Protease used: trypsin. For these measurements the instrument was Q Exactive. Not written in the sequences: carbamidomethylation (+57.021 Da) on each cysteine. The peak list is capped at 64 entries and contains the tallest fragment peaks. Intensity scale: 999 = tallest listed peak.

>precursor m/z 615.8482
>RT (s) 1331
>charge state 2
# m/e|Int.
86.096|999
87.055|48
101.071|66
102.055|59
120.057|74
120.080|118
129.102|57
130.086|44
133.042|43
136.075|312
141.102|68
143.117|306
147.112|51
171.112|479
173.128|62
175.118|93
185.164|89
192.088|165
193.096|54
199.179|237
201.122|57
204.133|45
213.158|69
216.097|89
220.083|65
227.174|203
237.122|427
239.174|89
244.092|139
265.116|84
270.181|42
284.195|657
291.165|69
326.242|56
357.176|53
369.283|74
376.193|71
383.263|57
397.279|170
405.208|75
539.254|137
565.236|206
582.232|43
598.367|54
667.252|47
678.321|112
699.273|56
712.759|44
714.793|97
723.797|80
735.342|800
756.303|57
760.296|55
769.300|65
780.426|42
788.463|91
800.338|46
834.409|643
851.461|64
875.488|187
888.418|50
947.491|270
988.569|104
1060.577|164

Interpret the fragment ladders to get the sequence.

The precursor ion at m/z 615.8482 carries charge 2+, so its neutral mass is 1229.682 Da.

Starting from water plus a proton (19.018), the y series reads from the C-terminus:
y1 147.112: +128.094 = K
y2 204.133: +57.021 = G
y3 291.165: +87.032 = S
y4 405.208: +114.043 = N
y5 565.236: +160.028 = C(+57.02)
y6 678.321: +113.085 = L/I
y7 735.342: +57.021 = G
y8 834.409: +99.067 = V
y9 947.491: +113.082 = L/I
y10 1060.577: +113.086 = L/I
Last y ion to whole peptide (MH+): 170.11 = tentatively A + V, or G + L/I, order unknown

b series, N-terminal end first, starting from the mass of a proton (1.007):
b2 171.112: +170.105 = tentatively A + V, or G + L/I, order unknown
b3 284.195: +113.083 = L/I
b4 397.279: +113.084 = L/I

The steps fix [170.105 Da]LLVGLCNSGK, where a mass stands for residues that they leave open. Any L could be I.

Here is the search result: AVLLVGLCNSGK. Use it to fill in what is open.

170.105 Da is AV, whose residues add up to 170.106.
Whole peptide: calculated 1229.680 Da, measured 1229.682.

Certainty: 0.99
Identified fragments:
Imm-L/I	86.096
Imm-N	87.055
y1-H2O	129.102
y1-NH3	130.086
Imm-C(cam)	133.042
a2	143.117
y1	147.112
b2	171.112
internal-VL-CO	185.164
internal-LL-CO	199.179
y2	204.133
internal-VL	213.158
internal-LL	227.174
internal-LVG	270.181
b3	284.195
y3	291.165
internal-VLL	326.242
a4	369.283
internal-LLVG	383.263
b4	397.279
y4	405.208
y5	565.236
y6	678.321
y7	735.342
y8	834.409
y9	947.491
y10	1060.577